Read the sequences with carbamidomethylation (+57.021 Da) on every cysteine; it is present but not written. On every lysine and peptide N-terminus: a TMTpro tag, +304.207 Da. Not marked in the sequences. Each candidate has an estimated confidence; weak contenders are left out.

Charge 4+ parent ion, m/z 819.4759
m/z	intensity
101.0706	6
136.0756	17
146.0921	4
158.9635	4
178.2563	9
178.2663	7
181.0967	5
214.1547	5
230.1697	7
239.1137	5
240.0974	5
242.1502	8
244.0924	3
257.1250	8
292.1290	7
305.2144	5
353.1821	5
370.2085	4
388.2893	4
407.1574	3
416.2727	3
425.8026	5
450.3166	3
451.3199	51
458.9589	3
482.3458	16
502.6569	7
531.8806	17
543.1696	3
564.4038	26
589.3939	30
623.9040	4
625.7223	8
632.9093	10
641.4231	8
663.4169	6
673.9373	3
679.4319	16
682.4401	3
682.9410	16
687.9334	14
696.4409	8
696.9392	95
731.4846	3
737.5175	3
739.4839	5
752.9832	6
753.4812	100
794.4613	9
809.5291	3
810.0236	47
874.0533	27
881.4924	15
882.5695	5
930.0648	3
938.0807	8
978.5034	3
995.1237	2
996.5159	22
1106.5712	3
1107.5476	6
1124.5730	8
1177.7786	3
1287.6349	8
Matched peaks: immonium Q (101.0706); immonium Y (136.0756); int(QL-28) (214.1547); int(QL) (242.1502); int(QD) (244.0924); int(QQ) (257.1250); int(YQ) (292.1290); intact tag (305.2144); int(LQQ) (370.2085); int(YQD) (407.1574); b2^2 (425.8026); y1 (451.3199); b3^2 (482.3458); b4^2 (531.8806); y2 (564.4038); b5^2 (589.3939); b6-18^2 (623.9040); b6^2 (632.9093); y3 (679.4319); b7-18^2 (687.9334); b7^2 (696.9392); b1 (737.5175); b8^2 (753.4812); y4 (794.4613); b9^2 (810.0236); b10^2 (874.0533); y5 (881.4924); b11^2 (938.0807); y6-18 (978.5034); y6 (996.5159); y7-18 (1106.5712); y7-17 (1107.5476); y7 (1124.5730); b5 (1177.7786); y8 (1287.6349)
Candidates, best first:
  KLLVDSQLLQQLYQDSDDLK (high, 99%)
Mods: only the fixed ones
Elemental formula: C128[13C]21H247N29[15N]6O45
Error: +3.1 ppm
Explained intensity: 80%
Bond coverage: 19 of 19
Species: Mus musculus
Observed mass: 3273.874 Da
Residues the ladder does not order: none

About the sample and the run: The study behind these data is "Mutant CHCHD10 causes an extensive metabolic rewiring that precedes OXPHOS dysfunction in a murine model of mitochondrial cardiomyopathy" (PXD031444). Sample from Mus musculus. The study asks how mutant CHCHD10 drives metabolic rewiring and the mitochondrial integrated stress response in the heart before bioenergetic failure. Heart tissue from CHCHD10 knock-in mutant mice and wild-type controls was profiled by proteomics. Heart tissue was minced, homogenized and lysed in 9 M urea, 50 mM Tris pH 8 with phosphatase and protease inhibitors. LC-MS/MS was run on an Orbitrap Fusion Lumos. Recorded for this sample: material: heart. Proteins were proteolysed with trypsin. Acquisition details: instrument Orbitrap Fusion Lumos, fragmentation HCD.